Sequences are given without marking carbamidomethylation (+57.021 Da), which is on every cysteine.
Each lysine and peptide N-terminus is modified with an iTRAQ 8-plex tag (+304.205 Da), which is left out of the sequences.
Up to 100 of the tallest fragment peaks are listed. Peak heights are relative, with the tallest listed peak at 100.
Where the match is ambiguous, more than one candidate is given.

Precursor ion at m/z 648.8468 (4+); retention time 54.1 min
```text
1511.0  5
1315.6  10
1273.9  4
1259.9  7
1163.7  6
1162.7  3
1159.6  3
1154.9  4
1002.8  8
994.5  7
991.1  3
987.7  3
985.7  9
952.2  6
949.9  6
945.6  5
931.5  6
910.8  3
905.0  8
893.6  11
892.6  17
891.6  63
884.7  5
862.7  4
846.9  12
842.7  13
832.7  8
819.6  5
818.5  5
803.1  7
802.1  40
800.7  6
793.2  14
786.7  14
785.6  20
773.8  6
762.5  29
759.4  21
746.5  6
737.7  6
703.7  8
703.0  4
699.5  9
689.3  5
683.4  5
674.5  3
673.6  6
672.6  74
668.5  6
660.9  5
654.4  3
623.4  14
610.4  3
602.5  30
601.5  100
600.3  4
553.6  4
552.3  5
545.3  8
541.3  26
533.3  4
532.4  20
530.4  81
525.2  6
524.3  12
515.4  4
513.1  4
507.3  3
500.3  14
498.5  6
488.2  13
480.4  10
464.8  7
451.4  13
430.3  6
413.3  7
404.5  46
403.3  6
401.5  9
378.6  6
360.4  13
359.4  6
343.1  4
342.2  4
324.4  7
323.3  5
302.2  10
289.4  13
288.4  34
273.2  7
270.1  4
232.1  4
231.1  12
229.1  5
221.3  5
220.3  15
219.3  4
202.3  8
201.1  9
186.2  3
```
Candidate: VQDDEVGDGTTSVTVLAAELLR
Probability: 99%
Mods: only the fixed ones
Elemental formula: C103[13C]7H186N29[15N]O41
Calculated mass: 2591.3597 Da
Precursor error: -0.6 ppm
Bond coverage: 15 of 21
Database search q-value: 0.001
Residues the ladder does not order: G9-V13, L21-R22
Peak assignments: y(2) at 288.4 | y(3) at 401.5 | y(4) at 530.4 | y(5) at 601.5 | y(6) at 672.6 | y(7) at 785.6 | y(8) at 884.7 | y(9) at 985.7 | y(15)++ at 773.8 | y(16)++ at 802.1 | b(1) at 404.5 | b(2) at 532.4 | b(4) at 762.5 | b(5) at 891.6 | b(8) at 1162.7 | y(11)-NH3 at 1154.9 | y(16)-H2O++ at 793.2 | y(17)-H2O++ at 842.7 | b(2) 13C at 533.3 | y(5) 13C at 602.5 | y(6) 13C at 673.6 | b(5) 13C at 892.6

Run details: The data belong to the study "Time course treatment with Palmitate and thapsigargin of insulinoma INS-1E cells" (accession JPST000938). Species: Rattus rattus. Experimental condition: material: INS-1E insulinoma cells; strain: INS-1E. The protein sample was treated with trypsin for digestion. Peptides were fragmented with CID and the spectra were recorded on LTQ Orbitrap Velos. Low-resolution MS/MS; allow 0.5 m/z on fragment masses.